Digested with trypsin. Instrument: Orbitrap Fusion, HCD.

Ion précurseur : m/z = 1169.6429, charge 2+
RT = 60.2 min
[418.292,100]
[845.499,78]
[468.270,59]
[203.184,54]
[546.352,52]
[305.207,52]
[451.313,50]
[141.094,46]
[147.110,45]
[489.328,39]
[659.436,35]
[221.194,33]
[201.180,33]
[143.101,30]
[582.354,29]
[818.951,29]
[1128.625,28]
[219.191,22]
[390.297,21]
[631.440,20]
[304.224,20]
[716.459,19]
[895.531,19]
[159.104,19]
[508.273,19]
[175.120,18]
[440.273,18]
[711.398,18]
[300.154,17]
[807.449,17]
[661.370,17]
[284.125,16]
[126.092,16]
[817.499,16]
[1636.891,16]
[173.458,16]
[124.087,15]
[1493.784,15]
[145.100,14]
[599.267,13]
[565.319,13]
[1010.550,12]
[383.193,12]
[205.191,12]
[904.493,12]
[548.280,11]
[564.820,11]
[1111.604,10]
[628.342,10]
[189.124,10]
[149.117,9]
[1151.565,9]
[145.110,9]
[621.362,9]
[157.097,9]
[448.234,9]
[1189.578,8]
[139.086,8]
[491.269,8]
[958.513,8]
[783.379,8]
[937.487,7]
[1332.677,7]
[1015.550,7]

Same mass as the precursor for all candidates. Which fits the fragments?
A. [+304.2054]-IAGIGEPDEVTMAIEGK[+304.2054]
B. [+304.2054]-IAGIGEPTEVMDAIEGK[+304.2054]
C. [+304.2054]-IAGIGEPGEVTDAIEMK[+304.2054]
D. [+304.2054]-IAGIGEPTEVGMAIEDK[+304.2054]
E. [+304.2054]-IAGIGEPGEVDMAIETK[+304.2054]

C, [+304.2054]-IAGIGEPGEVTDAIEMK[+304.2054]. The number of matched b and y ions is 8 for A, 8 for B, 14 for C, 9 for D and 10 for E.

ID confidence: 99%
Peak identities: {"451.313": "y1", "582.354": "y2", "711.398": "y3", "895.531": "y5", "1010.550": "y6", "1111.604": "y7", "1493.784": "y11", "418.292": "b1", "489.328": "b2", "546.352": "b3", "659.436": "b4", "716.459": "b5", "845.499": "b6", "1128.625": "b9", "807.449": "y4-NH3", "390.297": "a1", "631.440": "a4", "817.499": "a6", "284.125": "GEP internal", "300.154": "IGE internal", "383.193": "PGEV internal", "599.267": "PGEVTD internal"}